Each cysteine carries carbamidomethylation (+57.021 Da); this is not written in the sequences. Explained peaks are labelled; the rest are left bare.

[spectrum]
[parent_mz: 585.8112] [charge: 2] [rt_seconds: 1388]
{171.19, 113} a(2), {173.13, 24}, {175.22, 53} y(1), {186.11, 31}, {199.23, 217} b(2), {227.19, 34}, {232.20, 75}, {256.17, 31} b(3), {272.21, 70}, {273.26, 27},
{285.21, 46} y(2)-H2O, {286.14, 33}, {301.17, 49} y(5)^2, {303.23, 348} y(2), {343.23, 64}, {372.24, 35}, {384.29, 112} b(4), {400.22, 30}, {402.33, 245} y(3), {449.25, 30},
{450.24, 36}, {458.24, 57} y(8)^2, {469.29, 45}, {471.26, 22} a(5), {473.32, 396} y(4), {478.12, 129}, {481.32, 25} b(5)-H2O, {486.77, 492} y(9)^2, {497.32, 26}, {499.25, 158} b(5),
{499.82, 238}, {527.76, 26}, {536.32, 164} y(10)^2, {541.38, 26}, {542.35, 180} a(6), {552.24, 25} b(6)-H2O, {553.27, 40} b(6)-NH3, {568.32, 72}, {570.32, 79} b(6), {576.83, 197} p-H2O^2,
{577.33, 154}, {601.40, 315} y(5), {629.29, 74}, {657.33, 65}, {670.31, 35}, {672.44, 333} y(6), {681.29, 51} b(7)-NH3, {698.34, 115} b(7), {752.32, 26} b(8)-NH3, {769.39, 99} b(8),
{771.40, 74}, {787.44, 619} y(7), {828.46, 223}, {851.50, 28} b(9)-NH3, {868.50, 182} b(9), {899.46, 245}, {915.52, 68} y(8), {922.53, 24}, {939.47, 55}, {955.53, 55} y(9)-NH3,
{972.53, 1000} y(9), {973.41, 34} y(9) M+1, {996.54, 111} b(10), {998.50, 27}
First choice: VVGQDAQAVQR
Reliability: very high, 99%
Chemical formula: C48H83N17O17 | Theoretical neutral mass: 1169.6153 Da | Matched intensity: 75% | Backbone bonds with an ion: 10 of 10 | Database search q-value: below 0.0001 | From protein: AP-1 complex subunit gamma (AB1Y20_000295, A0AB34K4Y2) | Protein positions: 333-343 | Stretches of unproven order: none

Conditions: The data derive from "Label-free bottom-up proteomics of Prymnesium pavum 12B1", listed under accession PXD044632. Sample origin: Prymnesium parvum. The sample: strain: 12B1; material: lyophilized cell pellet; extract: tryptic peptides (urea/SDS lysate). The proteins underwent trypsin digestion. The mass spectrometer used was Orbitrap Fusion, with CID as the fragmentation method. Fragment tolerance: 0.5 m/z.